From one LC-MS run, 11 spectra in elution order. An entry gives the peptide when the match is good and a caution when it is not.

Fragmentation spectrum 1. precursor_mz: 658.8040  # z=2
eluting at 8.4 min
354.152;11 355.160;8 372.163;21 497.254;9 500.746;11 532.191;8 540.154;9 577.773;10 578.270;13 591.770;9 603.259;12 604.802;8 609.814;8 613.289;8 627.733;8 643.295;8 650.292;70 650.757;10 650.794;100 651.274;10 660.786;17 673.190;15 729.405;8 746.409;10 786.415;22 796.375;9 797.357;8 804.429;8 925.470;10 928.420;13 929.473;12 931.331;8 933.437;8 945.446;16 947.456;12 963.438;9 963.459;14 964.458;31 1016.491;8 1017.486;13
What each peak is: y9 at 945.446, y10 +A at 1016.491, b3 +YHA at 372.163, b4 +C[Carbamidomethyl] at 532.191, y9-NH3 at 928.420, b3-H2O at 354.152, precursor-NH3^2 at 650.292, precursor-NH3^2 M+1 at 650.794
Top candidate: YHAC[Carbamidomethyl]GGS[Dehydrated]LLNSR (15%) / YHAC[Carbamidomethyl]GGSLLNS[Dehydrated]R (15%)
Too few site-determining ions to place the modification firmly.

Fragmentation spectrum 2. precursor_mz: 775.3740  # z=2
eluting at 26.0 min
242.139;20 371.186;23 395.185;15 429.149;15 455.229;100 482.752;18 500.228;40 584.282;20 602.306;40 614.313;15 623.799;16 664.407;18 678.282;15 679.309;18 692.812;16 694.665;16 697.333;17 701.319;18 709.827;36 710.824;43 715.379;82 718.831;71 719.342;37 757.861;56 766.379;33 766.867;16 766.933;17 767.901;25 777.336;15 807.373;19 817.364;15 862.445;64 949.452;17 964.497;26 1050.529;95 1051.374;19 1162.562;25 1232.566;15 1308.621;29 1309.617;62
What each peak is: y4 at 455.229, y5 +F at 602.306, y6 +L at 715.379, y7 +F at 862.445, y9 +ST at 1050.529, y11 +Q[Deamidated]E at 1308.621, y12^2 +Q at 718.831, b3 +LQQ[Deamidated] at 371.186, b4 +E at 500.228, b10 at 1232.566, y10-NH3 at 1162.562, y12-H2O^2 at 709.827, b7-H2O at 817.364, precursor-H2O^2 at 766.379, precursor-NH3^2 at 766.867
Top candidate: LQQ[Deamidated]ESTFLFHGNK (60%) / LQ[Deamidated]QESTFLFHGNK (40%)
Too few site-determining ions to place the modification firmly.

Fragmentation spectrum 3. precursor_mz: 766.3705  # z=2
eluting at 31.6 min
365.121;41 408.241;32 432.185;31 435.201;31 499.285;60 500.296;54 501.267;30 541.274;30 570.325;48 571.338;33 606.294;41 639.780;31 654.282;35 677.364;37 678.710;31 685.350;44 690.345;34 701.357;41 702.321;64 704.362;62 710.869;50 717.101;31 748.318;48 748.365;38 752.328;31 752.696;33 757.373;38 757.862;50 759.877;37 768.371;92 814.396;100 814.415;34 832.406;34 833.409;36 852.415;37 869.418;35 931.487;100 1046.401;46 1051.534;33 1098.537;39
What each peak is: no ion series assigned
Top candidate: not identified

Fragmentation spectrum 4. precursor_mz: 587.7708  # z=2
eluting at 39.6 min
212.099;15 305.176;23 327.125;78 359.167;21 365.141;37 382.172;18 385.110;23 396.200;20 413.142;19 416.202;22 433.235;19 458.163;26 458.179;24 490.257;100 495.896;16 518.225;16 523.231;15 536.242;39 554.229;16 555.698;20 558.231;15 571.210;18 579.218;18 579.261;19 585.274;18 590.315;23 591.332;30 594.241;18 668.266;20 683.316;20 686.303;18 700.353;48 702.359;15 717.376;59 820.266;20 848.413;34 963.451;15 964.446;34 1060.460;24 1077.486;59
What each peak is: y3 +TGK at 305.176, y4 +Q at 433.235, y5 +G at 490.257, y7 +QV at 717.376, y8 +M at 848.413, y9 +D at 963.451, y10 +N at 1077.486, b2 +PN at 212.099, b3 +D at 327.125, b4 +M at 458.163, y7-NH3 at 700.353, y8-NH3^2 at 416.202, y10-NH3 at 1060.460, b6-NH3 at 668.266, precursor-NH3^2 at 579.261
Top candidate: PNDMQVGQTGK (99%)
Mods: none | Theoretical neutral mass: 1173.5448 Da | Peptide ends: one end was not made by the enzyme | Order taken from the database: Q5-V6, T9-K11

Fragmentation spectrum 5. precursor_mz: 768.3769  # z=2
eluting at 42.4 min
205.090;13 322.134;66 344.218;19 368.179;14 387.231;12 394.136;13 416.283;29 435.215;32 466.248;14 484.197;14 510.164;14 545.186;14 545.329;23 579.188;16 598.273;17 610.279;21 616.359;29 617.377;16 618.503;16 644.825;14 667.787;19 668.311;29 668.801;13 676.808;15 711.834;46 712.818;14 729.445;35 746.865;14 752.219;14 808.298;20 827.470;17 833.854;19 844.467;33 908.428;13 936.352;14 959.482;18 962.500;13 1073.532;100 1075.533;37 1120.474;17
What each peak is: y4 at 416.283, y5 +E at 545.329, y6 +A at 616.359, y7 +L at 729.445, y8 +D at 844.467, y9 +D at 959.482, y10 +N at 1073.532, y13^2 +AN[Deamidated]Y at 711.834, b10 at 1120.474, y11-NH3^2 at 610.279
Top candidate: LAN[Deamidated]YNDDLAEAVVK (85%) / LANYNDDLAEAVVK as its M+1 isotope (5%)
The 1 Da shift has two readings: isotope or deamidation.
Mods: deamidation on N3 | Theoretical neutral mass: 1534.7515 Da | Order taken from the database: A2-Y4, A11-K14

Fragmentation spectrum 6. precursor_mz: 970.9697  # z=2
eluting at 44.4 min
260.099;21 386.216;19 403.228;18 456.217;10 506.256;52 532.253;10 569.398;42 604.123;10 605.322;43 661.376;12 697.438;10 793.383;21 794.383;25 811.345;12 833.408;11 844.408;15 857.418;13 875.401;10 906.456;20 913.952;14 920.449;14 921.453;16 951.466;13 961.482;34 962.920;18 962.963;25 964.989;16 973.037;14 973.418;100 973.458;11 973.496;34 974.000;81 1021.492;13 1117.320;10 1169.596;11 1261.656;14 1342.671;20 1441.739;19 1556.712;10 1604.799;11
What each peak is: y3 +PNR at 386.216, y8 at 920.449, y11 +LLN[Deamidated] at 1261.656, b7 at 793.383, b8 +L at 906.456, b9 +N[Deamidated] at 1021.492, b16-NH3^2 at 875.401, y8 M+1 at 921.453
Top candidate: DLDQAHLLN[Deamidated]SLGYNPNR (50%)

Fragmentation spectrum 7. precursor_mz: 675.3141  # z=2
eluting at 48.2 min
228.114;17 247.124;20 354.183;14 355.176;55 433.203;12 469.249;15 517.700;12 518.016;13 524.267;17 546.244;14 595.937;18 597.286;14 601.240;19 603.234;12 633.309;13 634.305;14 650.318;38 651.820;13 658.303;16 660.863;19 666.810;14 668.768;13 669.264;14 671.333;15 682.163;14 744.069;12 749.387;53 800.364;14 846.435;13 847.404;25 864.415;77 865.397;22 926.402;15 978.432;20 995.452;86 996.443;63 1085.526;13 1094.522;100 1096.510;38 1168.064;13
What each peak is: no ion series assigned
Top candidate: unknown

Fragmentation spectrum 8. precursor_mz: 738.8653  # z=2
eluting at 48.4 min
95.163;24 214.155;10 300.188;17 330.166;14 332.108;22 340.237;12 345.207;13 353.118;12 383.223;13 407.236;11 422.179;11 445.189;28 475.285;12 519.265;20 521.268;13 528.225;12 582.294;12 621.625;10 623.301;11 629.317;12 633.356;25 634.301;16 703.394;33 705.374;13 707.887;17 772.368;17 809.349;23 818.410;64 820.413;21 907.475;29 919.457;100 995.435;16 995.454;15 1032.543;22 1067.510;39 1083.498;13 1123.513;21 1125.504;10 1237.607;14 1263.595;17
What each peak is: y4 at 519.265, y7 +DAI at 818.410, y8 +T at 919.457, y9 +L at 1032.543, b3 +ITD at 330.166, b4 +D at 445.189, int. TDD at 332.108
Top candidate: ITDDLTDAIIC[Carbamidomethyl]AR (99%)
Mods: carbamidomethylation on C11 | Theoretical neutral mass: 1475.7290 Da | Peptide ends: one end was not made by the enzyme | Order taken from the database: I1-D3, D7-I9, I10-R13

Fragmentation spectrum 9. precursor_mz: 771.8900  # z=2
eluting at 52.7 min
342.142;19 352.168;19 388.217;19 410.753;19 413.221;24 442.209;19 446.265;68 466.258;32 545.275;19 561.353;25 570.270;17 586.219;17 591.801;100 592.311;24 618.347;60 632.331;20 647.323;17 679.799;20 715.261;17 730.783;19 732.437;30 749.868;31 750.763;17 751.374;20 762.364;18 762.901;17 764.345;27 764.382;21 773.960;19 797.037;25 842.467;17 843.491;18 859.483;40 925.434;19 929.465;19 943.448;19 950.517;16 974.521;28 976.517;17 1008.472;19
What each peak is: y4 at 446.265, y6 +TA at 618.347, y8 +QL at 859.483, y9 +D at 974.521, b8 at 925.434, y8-NH3 at 842.467, y11-NH3^2 at 591.801, b9-H2O at 1008.472, precursor-H2O^2 at 762.901, int. D[Dehydrated]FP at 342.142
Top candidate: VD[Dehydrated]FPQDQLTALTGR (35%)

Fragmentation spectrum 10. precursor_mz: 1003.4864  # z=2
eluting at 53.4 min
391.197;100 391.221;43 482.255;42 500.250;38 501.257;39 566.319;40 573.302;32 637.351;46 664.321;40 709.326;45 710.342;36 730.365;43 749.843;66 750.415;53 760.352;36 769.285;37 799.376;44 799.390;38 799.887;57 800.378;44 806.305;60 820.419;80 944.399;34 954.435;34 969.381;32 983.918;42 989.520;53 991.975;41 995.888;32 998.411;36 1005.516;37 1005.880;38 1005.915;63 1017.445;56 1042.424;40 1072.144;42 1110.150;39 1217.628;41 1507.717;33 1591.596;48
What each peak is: y4 at 391.197, y10 at 989.520, b4 at 500.250, b8 at 1017.445, y6-H2O at 573.302, b4-H2O at 482.255, b14-H2O^2 at 799.390, b14-NH3^2 at 799.887
Top candidate: NTQRPSWM[Oxidation]PTTVTVPAGF (45%) / NTQRPSW[Oxidation]MPTTVTVPAGF (15%)
Too few site-determining ions to place the modification firmly.

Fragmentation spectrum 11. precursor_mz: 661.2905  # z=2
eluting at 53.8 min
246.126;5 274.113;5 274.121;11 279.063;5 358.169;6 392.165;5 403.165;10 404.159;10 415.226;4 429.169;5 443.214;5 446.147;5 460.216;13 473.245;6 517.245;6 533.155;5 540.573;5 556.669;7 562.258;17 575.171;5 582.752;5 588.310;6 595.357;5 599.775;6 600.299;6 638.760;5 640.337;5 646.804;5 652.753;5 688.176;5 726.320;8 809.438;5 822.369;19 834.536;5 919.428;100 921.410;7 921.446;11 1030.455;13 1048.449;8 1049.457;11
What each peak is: y5 at 562.258, y7 +PY at 822.369, y8 +P at 919.428, y8^2 at 460.216, y9 +E at 1048.449, b2 +C[Carbamidomethyl]L at 274.121, b3 +E at 403.165, y9-H2O at 1030.455, a2 at 246.126, y9 M+1 at 1049.457
Top candidate: C[Carbamidomethyl]LEPPYTGPC[Carbamidomethyl]K (75%)

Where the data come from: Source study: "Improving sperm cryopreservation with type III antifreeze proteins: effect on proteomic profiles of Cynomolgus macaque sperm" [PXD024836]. Recorded for this sample: organism: Macaca fascicularis; material: sperm. Proteolytic enzyme: trypsin. Acquired on timsTOF Pro.